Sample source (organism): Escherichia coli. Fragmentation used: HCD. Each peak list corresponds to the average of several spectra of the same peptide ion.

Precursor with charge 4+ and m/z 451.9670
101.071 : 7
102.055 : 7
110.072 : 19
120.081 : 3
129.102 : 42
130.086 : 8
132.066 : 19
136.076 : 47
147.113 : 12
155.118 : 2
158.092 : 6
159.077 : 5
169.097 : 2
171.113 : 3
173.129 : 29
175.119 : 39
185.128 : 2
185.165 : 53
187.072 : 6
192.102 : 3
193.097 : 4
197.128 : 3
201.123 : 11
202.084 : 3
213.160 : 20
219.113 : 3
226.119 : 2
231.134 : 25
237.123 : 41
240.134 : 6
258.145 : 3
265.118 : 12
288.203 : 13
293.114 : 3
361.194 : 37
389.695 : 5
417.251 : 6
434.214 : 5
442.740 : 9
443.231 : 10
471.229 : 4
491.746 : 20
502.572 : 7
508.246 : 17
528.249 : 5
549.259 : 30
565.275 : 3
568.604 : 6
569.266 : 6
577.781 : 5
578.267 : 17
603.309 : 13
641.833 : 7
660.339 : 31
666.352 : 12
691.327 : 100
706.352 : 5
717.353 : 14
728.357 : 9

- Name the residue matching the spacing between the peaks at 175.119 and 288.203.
  The step is 113.084; leucine or isoleucine (L/I) has residue mass 113.084 and matches it.

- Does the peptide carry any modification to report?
  No modifications to list.

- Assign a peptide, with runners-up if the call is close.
  TYEEKVNSHNGEELR
Conf.: 99%
Alternatives: -

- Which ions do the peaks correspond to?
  {"102.06": "imm(E)", "110.07": "imm(H)", "136.08": "imm(Y)", "158.09": "y1-NH3", "175.12": "y1", "237.12": "a2", "265.12": "b2", "288.20": "y2", "417.25": "y3", "471.23": "y8^2", "528.25": "y9^2", "568.60": "y14^3", "569.27": "y10-NH3^2", "577.78": "y10^2", "603.31": "y5", "641.83": "y11^2", "706.35": "y12^2", "717.35": "y6"}

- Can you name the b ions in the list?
  b2.

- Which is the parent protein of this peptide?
  Phosphoribosylformylglycinamidine synthase (purL, P15254), residues 391 to 405.

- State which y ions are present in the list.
  y1, y2, y3, y5, y6, y8, y9, y10, y11, y12 and y14.